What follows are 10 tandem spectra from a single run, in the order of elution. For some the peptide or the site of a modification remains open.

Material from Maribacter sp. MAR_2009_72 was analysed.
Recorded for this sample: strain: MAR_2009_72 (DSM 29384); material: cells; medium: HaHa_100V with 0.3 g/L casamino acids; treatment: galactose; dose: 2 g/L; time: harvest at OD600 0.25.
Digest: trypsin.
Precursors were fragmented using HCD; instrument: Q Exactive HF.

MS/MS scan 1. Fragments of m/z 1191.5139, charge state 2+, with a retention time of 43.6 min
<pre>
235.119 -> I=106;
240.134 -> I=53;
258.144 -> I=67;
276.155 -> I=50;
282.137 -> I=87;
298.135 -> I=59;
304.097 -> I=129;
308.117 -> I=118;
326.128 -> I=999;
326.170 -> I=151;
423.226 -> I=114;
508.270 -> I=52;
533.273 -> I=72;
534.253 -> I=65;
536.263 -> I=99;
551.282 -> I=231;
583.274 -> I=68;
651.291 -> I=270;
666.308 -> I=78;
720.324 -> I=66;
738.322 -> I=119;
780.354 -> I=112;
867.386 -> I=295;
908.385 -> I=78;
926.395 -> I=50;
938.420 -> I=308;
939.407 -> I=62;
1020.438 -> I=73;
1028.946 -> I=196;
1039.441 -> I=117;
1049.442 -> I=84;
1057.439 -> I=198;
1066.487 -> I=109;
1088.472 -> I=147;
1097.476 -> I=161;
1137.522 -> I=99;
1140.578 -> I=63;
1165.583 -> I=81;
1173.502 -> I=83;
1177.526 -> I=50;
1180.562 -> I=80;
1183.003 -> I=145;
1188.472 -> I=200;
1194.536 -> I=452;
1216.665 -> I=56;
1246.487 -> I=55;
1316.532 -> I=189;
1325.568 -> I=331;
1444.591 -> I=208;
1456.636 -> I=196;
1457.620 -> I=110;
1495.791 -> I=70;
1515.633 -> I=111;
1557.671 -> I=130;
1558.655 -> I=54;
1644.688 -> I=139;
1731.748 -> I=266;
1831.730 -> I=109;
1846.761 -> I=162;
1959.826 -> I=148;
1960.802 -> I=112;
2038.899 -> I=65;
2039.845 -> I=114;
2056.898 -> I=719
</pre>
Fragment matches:
276.155 y2+
423.226 y3+
551.282 y4+
666.308 y5+
1731.748 y16+
1846.761 y17+
2056.898 y19+
1028.946 y19++
1097.476 y20++
326.128 b3+
536.263 b5+
651.291 b6+
1831.730 b18+
258.144 y2-H2O+
533.273 y4-H2O+
534.253 y4-NH3+
2038.899 y19-H2O+
2039.845 y19-NH3+
1020.438 y19-NH3++
1088.472 y20-H2O++
308.117 b3-H2O+
1049.442 b10-H2O+
298.135 a3+
508.270 a5+
1183.003 p-NH3++
235.119 internal-HP
326.170 internal-PLD
Rank 1: MGHPLDPSTMM[+15.9949]GAQ[+0.9840]ASSDQFEK (confidence 0.55); alternatively MGHPLDPSTM[+15.9949]MGAQ[+0.9840]ASSDQFEK (confidence 0.25); alternatively MGHPLDSPTM[+15.9949]MGAQ[+0.9840]ASSDQFEK (confidence 0.05)

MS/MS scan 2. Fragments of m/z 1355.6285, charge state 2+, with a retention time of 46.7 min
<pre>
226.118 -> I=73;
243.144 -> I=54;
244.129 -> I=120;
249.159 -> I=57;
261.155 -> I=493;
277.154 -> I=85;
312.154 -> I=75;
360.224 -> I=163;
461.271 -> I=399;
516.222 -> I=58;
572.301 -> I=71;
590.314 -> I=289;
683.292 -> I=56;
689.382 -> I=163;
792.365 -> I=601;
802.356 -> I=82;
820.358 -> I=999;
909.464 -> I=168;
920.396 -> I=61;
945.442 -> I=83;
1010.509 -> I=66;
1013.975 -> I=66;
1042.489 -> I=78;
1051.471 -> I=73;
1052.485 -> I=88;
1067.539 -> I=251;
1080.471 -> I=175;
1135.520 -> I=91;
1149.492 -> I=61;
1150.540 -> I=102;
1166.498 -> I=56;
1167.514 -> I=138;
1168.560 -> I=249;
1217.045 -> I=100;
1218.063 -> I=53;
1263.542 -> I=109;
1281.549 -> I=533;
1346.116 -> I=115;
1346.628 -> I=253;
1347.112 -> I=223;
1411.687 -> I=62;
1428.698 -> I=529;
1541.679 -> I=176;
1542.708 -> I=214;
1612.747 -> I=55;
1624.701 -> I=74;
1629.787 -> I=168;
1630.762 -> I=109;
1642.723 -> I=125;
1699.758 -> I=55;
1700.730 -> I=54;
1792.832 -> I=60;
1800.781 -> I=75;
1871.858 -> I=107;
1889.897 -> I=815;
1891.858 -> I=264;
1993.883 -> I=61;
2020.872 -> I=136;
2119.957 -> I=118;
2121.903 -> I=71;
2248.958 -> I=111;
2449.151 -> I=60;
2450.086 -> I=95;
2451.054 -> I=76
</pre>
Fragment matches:
261.155 y2+
360.224 y3+
461.271 y4+
590.314 y5+
689.382 y6+
909.464 y8+
1010.509 y9+
1067.539 y10+
1428.698 y13+
1629.787 y15+
1792.832 y16+
1889.897 y17+
945.442 y17++
1013.975 y18++
1042.489 y19++
1135.520 y21++
1217.045 y22++
277.154 b2+
683.292 b6+
820.358 b7+
1080.471 b9+
1167.514 b10+
1281.549 b11+
1541.679 b13+
1642.723 b14+
1699.758 b15+
1800.781 b16+
2020.872 b18+
2119.957 b19+
2248.958 b20+
243.144 y2-H2O+
244.129 y2-NH3+
572.301 y5-H2O+
1411.687 y13-NH3+
1612.747 y15-NH3+
1871.858 y17-H2O+
802.356 b7-H2O+
1149.492 b10-H2O+
1263.542 b11-H2O+
1624.701 b14-H2O+
920.396 b17-H2O++
1051.471 b19-H2O++
1166.498 b21-H2O++
249.159 a2+
792.365 a7+
1052.485 a9+
1346.116 p-H2O++
1346.628 p-NH3++
Rank 1: YLYGEGHPYSNPYTGTGYVETVNK at M+1 (confidence 0.99)
Chemical formula: C124H173N29O40; Calculated monoisotopic mass: 2708.2395 Da; Residues the ladder does not order: Y1-L2, G4-E5, P12-Y13, G17-Y18, N23-K24

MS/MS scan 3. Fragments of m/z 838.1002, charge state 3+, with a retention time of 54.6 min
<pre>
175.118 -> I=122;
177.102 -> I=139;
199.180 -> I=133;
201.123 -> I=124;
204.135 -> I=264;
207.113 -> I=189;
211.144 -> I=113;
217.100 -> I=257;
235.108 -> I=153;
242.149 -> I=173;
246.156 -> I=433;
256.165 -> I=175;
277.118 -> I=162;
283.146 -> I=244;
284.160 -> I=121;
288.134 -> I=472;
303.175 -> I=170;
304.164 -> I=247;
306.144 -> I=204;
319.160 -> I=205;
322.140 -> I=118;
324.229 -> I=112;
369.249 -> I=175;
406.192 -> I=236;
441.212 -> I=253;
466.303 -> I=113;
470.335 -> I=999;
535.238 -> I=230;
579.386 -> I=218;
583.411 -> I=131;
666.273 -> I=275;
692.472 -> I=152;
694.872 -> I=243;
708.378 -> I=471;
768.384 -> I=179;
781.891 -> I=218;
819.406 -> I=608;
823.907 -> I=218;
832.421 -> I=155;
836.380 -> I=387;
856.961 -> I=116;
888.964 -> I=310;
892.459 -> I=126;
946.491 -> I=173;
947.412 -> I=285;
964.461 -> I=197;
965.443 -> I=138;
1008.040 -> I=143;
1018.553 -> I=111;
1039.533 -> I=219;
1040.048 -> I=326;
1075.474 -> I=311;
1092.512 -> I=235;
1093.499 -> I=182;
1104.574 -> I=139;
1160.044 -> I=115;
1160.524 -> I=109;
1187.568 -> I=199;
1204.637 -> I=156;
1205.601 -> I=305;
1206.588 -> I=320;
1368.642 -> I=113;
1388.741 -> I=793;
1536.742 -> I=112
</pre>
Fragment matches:
1204.637 y10+
1388.741 y12+
694.872 y12++
768.384 y13++
832.421 y14++
888.964 y15++
1039.533 y18++
304.164 b3+
823.907 y14-NH3++
856.961 y15-CH4SO++
Rank 1: VGFESTLIQM[+15.9949]PSTTSEQELLRK at M+2 (confidence 0.90)
Chemical formula: C108H180N28O38S; Calculated monoisotopic mass: 2509.2734 Da; Residues the ladder does not order: V1-F3, S5-L7, P11-S12, T13-K22

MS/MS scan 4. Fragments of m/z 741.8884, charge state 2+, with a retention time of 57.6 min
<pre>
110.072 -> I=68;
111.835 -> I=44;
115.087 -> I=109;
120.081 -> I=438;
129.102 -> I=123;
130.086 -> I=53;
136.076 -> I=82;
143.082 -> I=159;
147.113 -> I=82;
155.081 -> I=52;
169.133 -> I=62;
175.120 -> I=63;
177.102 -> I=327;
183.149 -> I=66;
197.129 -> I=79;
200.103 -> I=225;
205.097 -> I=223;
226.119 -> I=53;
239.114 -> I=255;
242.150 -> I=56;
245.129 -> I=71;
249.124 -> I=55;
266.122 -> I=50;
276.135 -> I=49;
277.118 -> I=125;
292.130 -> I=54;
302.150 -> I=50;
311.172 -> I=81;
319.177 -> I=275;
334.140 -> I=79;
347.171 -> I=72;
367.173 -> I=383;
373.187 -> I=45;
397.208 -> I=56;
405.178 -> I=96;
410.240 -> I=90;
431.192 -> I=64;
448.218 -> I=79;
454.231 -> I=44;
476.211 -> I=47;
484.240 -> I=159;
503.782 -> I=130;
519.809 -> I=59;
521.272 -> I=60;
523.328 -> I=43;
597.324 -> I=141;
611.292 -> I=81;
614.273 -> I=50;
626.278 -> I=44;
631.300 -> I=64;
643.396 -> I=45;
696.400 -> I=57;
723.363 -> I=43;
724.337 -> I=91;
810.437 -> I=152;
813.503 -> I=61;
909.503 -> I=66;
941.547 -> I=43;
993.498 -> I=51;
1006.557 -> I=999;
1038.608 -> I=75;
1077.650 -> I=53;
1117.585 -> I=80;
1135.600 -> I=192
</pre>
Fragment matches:
147.113 y1+
397.208 y3+
484.240 y4+
597.324 y5+
810.437 y7+
909.503 y8+
1006.557 y9+
503.782 y9++
1135.600 y10+
143.082 b2+
200.103 b3+
347.171 b4+
476.211 b5+
129.102 y1-H2O+
130.086 y1-NH3+
1117.585 y10-H2O+
115.087 a2+
319.177 a4+
448.218 a5+
169.133 internal-PV-CO
177.102 internal-GF-CO
197.129 internal-PV
205.097 internal-GF
249.124 internal-FE-CO
276.135 internal-AGF
277.118 internal-FE
311.172 internal-PVN
334.140 internal-GFE
405.178 internal-AGFE
410.240 internal-PVNV
431.192 internal-GFEP
523.328 internal-PVNVL
120.081 imm. F
136.076 imm. Y
Rank 1: AAGFEPVNVLSSYK at M+1 (confidence 0.99)
Chemical formula: C68H104N16O21; Calculated monoisotopic mass: 1480.7562 Da; Residues the ladder does not order: N8-V9, S12-Y13

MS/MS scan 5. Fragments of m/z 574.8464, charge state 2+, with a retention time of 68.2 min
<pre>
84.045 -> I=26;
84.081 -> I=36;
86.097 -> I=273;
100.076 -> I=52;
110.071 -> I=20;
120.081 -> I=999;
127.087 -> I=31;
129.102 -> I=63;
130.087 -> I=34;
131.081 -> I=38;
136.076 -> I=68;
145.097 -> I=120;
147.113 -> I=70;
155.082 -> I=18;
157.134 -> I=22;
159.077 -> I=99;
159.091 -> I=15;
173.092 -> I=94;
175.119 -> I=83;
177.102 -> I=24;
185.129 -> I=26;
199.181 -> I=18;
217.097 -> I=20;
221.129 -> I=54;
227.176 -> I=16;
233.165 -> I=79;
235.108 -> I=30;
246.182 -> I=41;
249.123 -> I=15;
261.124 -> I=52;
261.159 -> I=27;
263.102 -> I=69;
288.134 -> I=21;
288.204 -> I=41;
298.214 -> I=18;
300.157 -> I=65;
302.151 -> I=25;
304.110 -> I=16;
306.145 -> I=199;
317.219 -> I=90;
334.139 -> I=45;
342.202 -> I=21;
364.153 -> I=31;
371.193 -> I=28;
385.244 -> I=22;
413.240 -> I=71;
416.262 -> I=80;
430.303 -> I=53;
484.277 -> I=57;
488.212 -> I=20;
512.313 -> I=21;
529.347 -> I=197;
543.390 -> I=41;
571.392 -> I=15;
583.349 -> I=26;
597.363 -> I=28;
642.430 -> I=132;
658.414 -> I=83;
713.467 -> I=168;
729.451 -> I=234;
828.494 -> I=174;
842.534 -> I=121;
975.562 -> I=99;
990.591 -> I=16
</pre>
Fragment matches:
147.113 y1+
246.182 y2+
317.219 y3+
430.303 y4+
543.390 y5+
658.414 y6+
729.451 y7+
842.534 y8+
159.077 b2+
306.145 b3+
129.102 y1-H2O+
130.087 y1-NH3+
288.134 b3-H2O+
131.081 a2+
157.134 internal-LA-CO
185.129 internal-LA
199.181 internal-II-CO
227.176 internal-II
233.165 internal-FL-CO
261.159 internal-FL
298.214 internal-IIA
300.157 internal-LAD
342.202 internal-DII
413.240 internal-LADI
84.081 imm. K-NH3
86.097 imm. L/I
120.081 imm. F
Rank 1: TGFLADIIAVK at M+1 (confidence 0.90)
Chemical formula: C54H90N12O15; Calculated monoisotopic mass: 1146.6649 Da; Residues the ladder does not order: T1-G2

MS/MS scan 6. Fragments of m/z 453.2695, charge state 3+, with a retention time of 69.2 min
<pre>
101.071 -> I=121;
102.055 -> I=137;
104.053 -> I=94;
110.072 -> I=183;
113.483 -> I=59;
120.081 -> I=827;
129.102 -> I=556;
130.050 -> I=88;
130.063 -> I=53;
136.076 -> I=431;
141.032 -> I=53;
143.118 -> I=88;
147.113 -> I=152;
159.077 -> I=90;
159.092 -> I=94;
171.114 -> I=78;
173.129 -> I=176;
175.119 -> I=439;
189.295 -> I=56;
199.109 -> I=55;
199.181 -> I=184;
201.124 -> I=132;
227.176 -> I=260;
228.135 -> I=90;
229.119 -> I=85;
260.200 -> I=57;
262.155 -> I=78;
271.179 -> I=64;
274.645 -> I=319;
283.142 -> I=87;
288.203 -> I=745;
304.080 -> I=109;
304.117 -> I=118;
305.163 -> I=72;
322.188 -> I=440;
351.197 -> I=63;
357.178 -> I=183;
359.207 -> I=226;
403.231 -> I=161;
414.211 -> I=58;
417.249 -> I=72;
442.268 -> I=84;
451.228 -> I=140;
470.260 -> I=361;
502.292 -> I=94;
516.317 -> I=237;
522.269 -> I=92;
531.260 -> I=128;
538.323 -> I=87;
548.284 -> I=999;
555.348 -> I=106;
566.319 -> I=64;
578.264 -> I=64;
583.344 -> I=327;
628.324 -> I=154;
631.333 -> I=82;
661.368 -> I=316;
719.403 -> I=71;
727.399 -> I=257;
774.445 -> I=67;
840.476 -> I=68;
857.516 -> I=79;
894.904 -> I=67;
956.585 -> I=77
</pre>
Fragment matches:
175.119 y1+
322.188 y2+
451.228 y3+
548.284 y4+
274.645 y4++
661.368 y5+
774.445 y6+
227.176 b2+
470.260 b4+
583.344 b5+
305.163 y2-NH3+
531.260 y4-NH3+
566.319 b5-NH3+
199.181 a2+
442.268 a4+
555.348 a5+
228.135 internal-NI
357.178 internal-IEN
102.055 imm. E
120.081 imm. F
Rank 1: IIENIILPEFR at M+1 (confidence 0.95); alternatively IIEQVILPEFR at M+1 (confidence 0.05)
Different peptides fit this precursor.
Chemical formula: C64H105N15O17; Calculated monoisotopic mass: 1355.7813 Da; Residues the ladder does not order: E3-N4

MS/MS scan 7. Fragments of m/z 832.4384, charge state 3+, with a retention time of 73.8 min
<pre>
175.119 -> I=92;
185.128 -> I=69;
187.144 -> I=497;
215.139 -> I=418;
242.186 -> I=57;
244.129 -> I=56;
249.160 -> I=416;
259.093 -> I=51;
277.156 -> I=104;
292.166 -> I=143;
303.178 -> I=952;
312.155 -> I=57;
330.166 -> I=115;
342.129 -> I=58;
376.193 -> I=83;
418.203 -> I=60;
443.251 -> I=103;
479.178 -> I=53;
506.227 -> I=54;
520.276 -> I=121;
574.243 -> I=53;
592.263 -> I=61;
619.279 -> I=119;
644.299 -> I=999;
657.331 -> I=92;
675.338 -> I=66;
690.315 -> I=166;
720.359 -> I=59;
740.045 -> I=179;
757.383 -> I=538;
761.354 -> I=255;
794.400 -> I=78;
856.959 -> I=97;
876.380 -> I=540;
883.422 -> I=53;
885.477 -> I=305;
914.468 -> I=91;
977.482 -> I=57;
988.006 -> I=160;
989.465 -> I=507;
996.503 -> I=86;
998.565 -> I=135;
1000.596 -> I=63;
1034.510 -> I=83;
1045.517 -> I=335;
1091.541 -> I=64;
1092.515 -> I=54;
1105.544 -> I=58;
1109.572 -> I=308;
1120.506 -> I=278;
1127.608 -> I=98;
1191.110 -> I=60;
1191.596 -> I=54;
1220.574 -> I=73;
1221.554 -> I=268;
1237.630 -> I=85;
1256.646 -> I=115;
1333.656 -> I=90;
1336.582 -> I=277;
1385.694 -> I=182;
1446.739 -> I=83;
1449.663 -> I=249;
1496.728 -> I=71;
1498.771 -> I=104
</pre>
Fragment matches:
175.119 y1+
303.178 y2+
418.203 y3+
644.299 y5+
757.383 y6+
885.477 y7+
998.565 y8+
1127.608 y9+
1256.646 y10+
1385.694 y11+
1498.771 y12+
856.959 y14++
914.468 y15++
988.006 y16++
1045.517 y17++
740.045 y18+++
1191.110 y19++
794.400 y19+++
277.156 b2+
520.276 b4+
883.422 b7+
996.503 b8+
1496.728 b12+
675.338 b11-H2O++
249.160 a2+
187.144 internal-TL-CO
215.139 internal-TL
242.186 internal-LK
244.129 internal-KD
259.093 internal-EE
292.166 internal-YK
312.155 internal-DTL-H2O
330.166 internal-DTL
342.129 internal-PED
443.251 internal-DTLI
479.178 internal-DFDT
506.227 internal-KDFD
Rank 1: IYKDFDTLIEEELKLPEDQR at M+1 (confidence 0.90)
Chemical formula: C112H176N26O38; Calculated monoisotopic mass: 2493.2639 Da; Residues the ladder does not order: P16-E17

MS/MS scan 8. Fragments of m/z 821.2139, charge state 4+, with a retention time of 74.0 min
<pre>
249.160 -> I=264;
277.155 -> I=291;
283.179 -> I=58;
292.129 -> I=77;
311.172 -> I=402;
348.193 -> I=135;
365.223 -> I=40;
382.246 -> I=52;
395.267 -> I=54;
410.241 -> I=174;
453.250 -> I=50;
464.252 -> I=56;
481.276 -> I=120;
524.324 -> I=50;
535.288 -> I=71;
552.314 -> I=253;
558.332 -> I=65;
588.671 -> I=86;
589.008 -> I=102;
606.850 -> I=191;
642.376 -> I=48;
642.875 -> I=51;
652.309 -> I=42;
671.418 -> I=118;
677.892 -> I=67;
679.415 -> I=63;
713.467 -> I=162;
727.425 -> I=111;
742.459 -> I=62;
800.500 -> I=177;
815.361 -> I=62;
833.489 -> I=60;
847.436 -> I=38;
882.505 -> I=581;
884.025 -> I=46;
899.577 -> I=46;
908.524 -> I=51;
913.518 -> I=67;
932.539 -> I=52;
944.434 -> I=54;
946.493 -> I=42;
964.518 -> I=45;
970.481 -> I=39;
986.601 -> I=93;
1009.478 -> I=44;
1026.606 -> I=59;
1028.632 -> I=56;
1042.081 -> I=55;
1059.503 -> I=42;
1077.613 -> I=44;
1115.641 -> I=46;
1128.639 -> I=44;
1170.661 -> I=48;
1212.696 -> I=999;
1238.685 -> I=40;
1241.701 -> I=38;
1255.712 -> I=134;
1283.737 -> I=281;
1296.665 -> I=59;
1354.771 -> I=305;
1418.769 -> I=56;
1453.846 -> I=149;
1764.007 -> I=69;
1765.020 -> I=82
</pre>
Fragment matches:
713.467 y6+
800.500 y7+
899.577 y8+
986.601 y9+
1115.641 y10+
1212.696 y11+
606.850 y11++
1283.737 y12+
642.376 y12++
1354.771 y13+
677.892 y13++
1453.846 y14+
727.425 y14++
1764.007 y17+
882.505 y17++
588.671 y17+++
1042.081 y20++
1077.613 y21++
1241.701 y24++
908.524 y27+++
277.155 b2+
348.193 b3+
558.332 b5+
671.418 b6+
742.459 b7+
913.518 b9+
1026.606 b10+
1255.712 b13+
1418.769 b14+
1238.685 b13-NH3+
249.160 a2+
292.129 internal-AGY
311.172 internal-VPN
395.267 internal-LAPL
410.241 internal-VPNV
481.276 internal-PNVVA
552.314 internal-PNVVAA
589.008 y17+++ 13C
642.875 y12++ 13C
1765.020 y17+ 13C
Rank 1: YLAPLLAGNLTAGYVPNVVAAPESVSPLTVKR at M+1 (confidence 0.99)
Chemical formula: C151H246N38O43; Calculated monoisotopic mass: 3279.8231 Da; Residues the ladder does not order: Y1-L2, P4-L5, P16-V18, P27-R32

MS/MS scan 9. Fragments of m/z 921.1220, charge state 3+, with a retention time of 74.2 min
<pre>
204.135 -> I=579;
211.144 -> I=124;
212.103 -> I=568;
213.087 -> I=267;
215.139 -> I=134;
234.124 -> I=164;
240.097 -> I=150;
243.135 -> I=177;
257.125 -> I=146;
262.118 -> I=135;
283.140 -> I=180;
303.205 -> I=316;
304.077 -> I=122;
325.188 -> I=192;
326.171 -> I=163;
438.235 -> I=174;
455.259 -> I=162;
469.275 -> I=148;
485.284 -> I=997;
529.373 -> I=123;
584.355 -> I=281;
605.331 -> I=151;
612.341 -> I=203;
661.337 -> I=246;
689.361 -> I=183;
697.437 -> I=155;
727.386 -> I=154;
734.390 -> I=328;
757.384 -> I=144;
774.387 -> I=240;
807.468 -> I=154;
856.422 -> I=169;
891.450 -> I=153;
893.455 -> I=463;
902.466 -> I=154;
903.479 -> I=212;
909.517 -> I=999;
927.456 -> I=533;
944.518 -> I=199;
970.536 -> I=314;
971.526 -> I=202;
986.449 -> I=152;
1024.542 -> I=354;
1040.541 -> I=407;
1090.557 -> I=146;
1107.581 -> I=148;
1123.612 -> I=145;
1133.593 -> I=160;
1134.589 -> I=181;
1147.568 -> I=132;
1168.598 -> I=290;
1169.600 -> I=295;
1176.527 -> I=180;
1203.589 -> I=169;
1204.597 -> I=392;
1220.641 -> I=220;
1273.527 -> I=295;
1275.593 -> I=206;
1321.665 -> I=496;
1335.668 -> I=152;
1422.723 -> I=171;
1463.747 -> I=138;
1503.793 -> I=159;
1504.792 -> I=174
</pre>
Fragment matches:
204.135 y2+
303.205 y3+
529.373 y5+
807.468 y7+
970.536 y8+
1133.593 y9+
1220.641 y10+
1335.668 y11+
612.341 b5+
727.386 b6+
856.422 b7+
927.456 b8+
1040.541 b9+
1168.598 b10+
1203.589 y10-NH3+
584.355 a5+
1134.589 y9+ 13C
1169.600 b10+ 13C
1204.597 y10-NH3+ 13C
Rank 1: FITHLDEALQQQN[+0.9840]SYYYDLIVGK at M+2 (confidence 0.80)

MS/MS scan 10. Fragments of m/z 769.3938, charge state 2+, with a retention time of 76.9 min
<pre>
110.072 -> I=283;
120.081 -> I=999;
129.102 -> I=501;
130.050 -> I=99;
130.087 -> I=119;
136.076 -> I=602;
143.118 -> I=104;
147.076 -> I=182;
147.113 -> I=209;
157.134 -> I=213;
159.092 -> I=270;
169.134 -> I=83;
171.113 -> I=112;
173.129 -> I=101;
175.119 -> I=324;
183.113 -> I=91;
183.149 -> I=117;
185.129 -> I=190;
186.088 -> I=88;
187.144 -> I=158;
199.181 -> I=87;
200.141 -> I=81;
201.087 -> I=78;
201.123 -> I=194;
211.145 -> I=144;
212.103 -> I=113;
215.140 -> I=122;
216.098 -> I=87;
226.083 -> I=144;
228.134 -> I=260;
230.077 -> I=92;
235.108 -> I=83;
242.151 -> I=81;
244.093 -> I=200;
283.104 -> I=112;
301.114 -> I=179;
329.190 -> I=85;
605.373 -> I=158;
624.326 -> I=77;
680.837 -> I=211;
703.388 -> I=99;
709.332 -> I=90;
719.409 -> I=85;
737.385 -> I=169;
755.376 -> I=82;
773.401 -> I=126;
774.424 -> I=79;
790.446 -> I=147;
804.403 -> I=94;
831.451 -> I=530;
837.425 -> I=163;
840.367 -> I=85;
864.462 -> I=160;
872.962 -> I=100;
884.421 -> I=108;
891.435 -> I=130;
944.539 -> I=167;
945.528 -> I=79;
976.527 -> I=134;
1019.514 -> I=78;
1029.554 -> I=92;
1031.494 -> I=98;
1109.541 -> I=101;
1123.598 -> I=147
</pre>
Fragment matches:
147.113 y1+
719.409 y6+
790.446 y7+
976.527 y8+
1123.598 y9+
244.093 b2+
301.114 b3+
129.102 y1-H2O+
130.087 y1-NH3+
226.083 b2-H2O+
283.104 b3-H2O+
216.098 a2+
120.081 imm. F
159.092 imm. W
Rank 1: ENGLFWANPLFTK at M+1 (confidence 0.99)
Chemical formula: C74H105N17O19; Calculated monoisotopic mass: 1535.7773 Da; Residues the ladder does not order: E1-N2, N8-T12